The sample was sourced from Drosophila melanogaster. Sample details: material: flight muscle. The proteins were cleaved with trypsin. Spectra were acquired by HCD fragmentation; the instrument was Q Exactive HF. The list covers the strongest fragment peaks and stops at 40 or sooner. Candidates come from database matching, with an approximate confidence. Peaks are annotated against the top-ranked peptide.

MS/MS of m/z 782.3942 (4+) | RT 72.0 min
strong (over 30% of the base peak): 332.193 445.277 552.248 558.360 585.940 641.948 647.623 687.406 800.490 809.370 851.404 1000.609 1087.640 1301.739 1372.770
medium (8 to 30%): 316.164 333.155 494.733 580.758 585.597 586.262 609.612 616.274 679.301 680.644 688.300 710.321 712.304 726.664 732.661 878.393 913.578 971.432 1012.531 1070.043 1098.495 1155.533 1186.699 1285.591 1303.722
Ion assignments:
332.19: y3+
445.28: y4+
558.36: y5+
687.41: y6+
800.49: y7+
913.58: y8+
1000.61: y9+
1087.64: y10+
1186.70: y11+
1301.74: y12+
1372.77: y13+
1012.53: y20++
1070.04: y21++
333.16: b3+
851.40: b7+
494.73: b8++
552.25: b9++
580.76: b10++
616.27: b11++
688.30: b13++
809.37: b15++
585.60: b16+++
647.62: b18+++
680.64: b19+++
971.43: b8-NH3+
679.30: b13-H2O++
1098.50: b21-H2O++
1155.53: b22-NH3++
Interpretation: NAFK[+57.0215]AFDHDGAGSIEHADVSSILEILGQK
Match probability: 65%
Measured neutral mass: 3125.548 Da